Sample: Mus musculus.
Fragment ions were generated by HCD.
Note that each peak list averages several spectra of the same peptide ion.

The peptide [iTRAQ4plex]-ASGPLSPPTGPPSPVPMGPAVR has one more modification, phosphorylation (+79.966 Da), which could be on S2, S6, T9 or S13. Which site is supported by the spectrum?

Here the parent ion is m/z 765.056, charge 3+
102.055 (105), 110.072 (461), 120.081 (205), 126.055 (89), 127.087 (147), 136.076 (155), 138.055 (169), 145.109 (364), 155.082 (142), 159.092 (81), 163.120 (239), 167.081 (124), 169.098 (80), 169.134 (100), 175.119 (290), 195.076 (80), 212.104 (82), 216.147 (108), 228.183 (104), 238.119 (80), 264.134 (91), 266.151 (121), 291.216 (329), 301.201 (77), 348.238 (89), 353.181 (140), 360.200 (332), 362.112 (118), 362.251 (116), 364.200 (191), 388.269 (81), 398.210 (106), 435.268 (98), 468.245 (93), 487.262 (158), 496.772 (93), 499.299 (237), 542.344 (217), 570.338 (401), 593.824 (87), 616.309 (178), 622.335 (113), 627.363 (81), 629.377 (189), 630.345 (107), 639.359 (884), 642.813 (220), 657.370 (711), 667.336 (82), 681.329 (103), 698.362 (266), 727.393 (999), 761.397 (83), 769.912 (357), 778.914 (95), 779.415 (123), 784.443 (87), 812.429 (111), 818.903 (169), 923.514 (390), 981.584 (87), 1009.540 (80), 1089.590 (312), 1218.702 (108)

The site is S13: [iTRAQ4plex]-ASGPLSPPTGPPS[Phospho]PVPMGPAVR. A fit to y12++ at 642.813 and b10 at 1009.540 is obtained with S13 and not with T9. Looking at y12++ at 642.813, b6 at 657.370 and y16++ at 818.903, the match is with S13, not with S6. Looking at b3 at 360.200, b5 at 570.338 and b6 at 657.370, the match is with S13, not with S2.

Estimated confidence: 99%
Matched peaks:
y7 727.393
b6-H2O 639.359
b6 657.370
b5 570.338
y9 923.514
cleaved tag 145.109
y16-H3PO4++ 769.912
b3 360.200
y11-H3PO4 1089.590
y1 175.119
y5 499.299
y12++ 642.813
a5 542.344
y7++ 364.200
a6 629.377
y16++ 818.903
int(GP-CO) 127.087
int(GP) 155.082
int(PPTG) 353.181
int(PPS[Phospho]) 362.112
y13-H3PO4++ 622.335
b1 216.147
y6 630.345
y10-H3PO4++ 496.772
y12-H3PO4++ 593.824
int(PA) 169.098
b10 1009.540